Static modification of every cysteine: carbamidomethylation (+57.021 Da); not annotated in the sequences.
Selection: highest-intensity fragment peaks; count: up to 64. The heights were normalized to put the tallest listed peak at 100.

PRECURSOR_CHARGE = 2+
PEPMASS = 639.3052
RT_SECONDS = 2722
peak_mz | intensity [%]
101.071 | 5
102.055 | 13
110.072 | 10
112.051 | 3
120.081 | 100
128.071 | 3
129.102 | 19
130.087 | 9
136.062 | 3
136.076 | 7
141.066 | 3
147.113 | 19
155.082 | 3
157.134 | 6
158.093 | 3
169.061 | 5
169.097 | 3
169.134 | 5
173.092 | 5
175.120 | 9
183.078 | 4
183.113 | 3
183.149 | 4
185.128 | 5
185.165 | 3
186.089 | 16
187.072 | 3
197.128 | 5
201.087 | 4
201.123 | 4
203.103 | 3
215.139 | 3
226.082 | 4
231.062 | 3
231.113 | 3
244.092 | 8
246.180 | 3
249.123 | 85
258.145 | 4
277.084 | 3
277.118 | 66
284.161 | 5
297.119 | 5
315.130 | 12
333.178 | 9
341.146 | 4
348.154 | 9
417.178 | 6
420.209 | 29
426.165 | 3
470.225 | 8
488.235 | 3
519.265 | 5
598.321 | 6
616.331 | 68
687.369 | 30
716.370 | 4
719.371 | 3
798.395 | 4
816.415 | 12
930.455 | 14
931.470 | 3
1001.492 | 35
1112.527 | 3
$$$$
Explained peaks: y1 147.113, y3 333.178, y4 420.209, y6 616.331, y7 687.369, y8 816.415, y9 930.455, y10 1001.492, b2 277.118, b3 348.154, y1-H2O 129.102, y1-NH3 130.087, y2-H2O 258.145, y6-H2O 598.321, y8-H2O 798.395, y11-H2O 1112.527, a2 249.123, int AN-CO 158.093, int GE-H2O 169.061, int AP 169.097, int PV-CO 169.134, int EA-CO 173.092, int EA-H2O 183.078, int AN 186.089, int GE 187.072, int PV 197.128, int EA 201.087, int NE-H2O 226.082, int NE 244.092, int PVS 284.161, int EAN-H2O 297.119, int EAN 315.130, int PVSGE 470.225, imm E 102.055, imm F 120.081
Call: FEANEAPVSGEK, very high
Mods: none
Molecular formula: C55H84N14O21
Theoretical neutral mass: 1276.5935 Da
Share of listed intensity explained: 84%
Bond coverage: 8 of 11
Measured neutral mass: 1276.596 Da

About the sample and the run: Organisms in this study: Caenorhabditis elegans and Homo sapiens. Protein cleavage by trypsin. The instrument in this experiment was Q Exactive HF; ions were fragmented by HCD.